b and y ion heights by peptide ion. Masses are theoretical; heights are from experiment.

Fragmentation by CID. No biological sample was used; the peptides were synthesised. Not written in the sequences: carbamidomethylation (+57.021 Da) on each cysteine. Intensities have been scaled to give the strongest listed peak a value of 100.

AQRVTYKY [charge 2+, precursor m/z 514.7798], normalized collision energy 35
182.08	13	y1
200.10	1	b2
228.14	1	b4²⁺
310.18	14	y2
337.18	2	y5²⁺
356.20	7	b3
360.20	4	b6²⁺
415.23	6	y6²⁺
424.24	36	b7²⁺
455.27	8	b4
473.24	6	y3
479.26	3	y7²⁺
556.32	24	b5
574.29	3	y4
673.36	2	y5
719.38	100	b6
829.46	4	y6
847.48	25	b7
957.52	1	y7

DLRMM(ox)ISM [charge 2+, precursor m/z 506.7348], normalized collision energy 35
150.06	6	y1
229.12	2	b2
237.09	46	y2
332.15	1	b5²⁺
350.17	4	y3
385.22	3	b3
388.69	7	b6²⁺
392.68	1	y6²⁺
432.21	25	b7²⁺
449.22	2	y7²⁺
516.26	1	b4
628.25	2	y5
663.30	8	b5
776.38	100	b6
784.35	5	y6
863.41	27	b7
897.44	1	y7

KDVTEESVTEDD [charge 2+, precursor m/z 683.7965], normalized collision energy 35
244.13	2	b2
249.07	18	y2
343.20	8	b3
378.11	7	y3
395.18	1	b7²⁺
444.25	7	b4
479.16	50	y4
495.24	4	b9²⁺
559.76	8	b10²⁺
573.29	18	b5
578.23	10	y5
617.28	62	b11²⁺
665.26	22	y6
702.33	28	b6
789.36	12	b7
794.31	13	y7
888.43	100	b8
923.35	7	y8
989.48	32	b9
1024.40	8	y9
1118.52	36	b10
1123.46	1	y10
1233.55	1	b11
1238.49	1	y11